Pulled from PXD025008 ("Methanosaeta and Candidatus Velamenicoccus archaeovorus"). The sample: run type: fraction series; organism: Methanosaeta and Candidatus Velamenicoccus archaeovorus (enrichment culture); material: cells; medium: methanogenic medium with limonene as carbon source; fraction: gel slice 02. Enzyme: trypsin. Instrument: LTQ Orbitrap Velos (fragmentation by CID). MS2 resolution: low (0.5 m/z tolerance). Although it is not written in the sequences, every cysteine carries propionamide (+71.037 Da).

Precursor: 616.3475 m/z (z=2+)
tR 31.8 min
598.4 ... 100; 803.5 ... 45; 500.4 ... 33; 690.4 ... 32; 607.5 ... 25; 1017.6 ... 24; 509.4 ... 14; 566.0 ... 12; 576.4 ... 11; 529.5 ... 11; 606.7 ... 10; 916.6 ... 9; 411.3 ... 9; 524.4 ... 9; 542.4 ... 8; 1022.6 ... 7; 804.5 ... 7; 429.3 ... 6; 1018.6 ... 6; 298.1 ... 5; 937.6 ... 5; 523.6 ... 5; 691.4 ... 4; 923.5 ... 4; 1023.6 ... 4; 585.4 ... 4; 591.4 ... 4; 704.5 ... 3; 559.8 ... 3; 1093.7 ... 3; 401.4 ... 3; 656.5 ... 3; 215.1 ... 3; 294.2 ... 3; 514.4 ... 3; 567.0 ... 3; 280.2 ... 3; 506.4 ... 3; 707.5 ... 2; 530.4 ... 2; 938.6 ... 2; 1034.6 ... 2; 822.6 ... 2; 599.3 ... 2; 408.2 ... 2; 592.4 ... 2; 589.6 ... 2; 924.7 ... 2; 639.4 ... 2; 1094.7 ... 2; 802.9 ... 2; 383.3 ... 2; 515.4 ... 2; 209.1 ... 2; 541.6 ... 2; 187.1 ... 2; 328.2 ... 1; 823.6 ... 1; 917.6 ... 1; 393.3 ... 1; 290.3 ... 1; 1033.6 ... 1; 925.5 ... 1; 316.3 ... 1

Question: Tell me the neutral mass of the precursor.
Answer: The expression (m/z − 1.00728) × 2 evaluates to 1230.680 Da.

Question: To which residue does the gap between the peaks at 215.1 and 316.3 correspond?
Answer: Delta = 101.2; match: threonine (T) (residue mass 101.0).

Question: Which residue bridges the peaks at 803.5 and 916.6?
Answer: Here the gap is 113.1, a match for leucine or isoleucine (L/I) with its residue mass of 113.1.

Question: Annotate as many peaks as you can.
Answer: {"408.2": "y4", "576.4": "y6 +PA", "690.4": "y7 +N", "803.5": "y8 +I", "916.6": "y9 +I", "1017.6": "y10 +T", "509.4": "y10^2+", "559.8": "y11^2+ +T", "215.1": "b2 +LT", "316.3": "b3 +T", "429.3": "b4 +I", "542.4": "b5 +I", "656.5": "b6 +N", "500.4": "y10-H2O^2+", "411.3": "b4-H2O", "524.4": "b5-H2O", "401.4": "a4", "514.4": "a5", "607.5": "precursor-H2O^2+", "691.4": "y7 iso1", "804.5": "y8 iso1", "917.6": "y9 iso1", "1018.6": "y10 iso1"}

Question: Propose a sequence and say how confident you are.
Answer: LTTIINPASSSK (prob. 99%)

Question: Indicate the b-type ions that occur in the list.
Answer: b2, b3, b4, b5 and b6.